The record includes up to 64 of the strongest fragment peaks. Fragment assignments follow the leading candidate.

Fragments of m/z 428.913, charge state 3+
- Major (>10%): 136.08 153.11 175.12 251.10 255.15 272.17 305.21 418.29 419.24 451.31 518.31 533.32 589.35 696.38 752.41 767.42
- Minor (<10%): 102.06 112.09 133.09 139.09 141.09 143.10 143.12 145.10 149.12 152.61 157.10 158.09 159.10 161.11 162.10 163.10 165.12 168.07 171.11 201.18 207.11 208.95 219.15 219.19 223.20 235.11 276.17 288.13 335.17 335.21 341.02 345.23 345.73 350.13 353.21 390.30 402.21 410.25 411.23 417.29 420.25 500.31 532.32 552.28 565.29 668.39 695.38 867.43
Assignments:
175.12 y1
272.17 y2
419.24 y3
518.31 y4
589.35 y5
752.41 y6
867.43 y7
418.29 b1
533.32 b2
696.38 b3
767.42 b4
158.09 y1-NH3
255.15 y2-NH3
402.21 y3-NH3
390.30 a1
668.39 a3
143.12 int. AV-CO
171.11 int. AV
207.11 int. YA-CO
235.11 int. YA
350.13 int. DYA
112.09 immonium R-NH3
136.08 immonium Y
305.21 tag ion
Best match: (+304.21)-LDYAVFPR (99%)
Calculated mass: 1283.7181 Da
Intensity explained: 74%
From protein: Uncharacterized protein (PTTT1_LOCUS2418, A0A8J9RZ00)
Residues: 43-50
Neutral mass: 1283.717 Da
Order not shown by the fragments: none

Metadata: Source organism: Phaeodactylum tricornutum. The sample: material: cells. Digestion enzyme: trypsin. Measurements were performed with LTQ Orbitrap Velos as the instrument.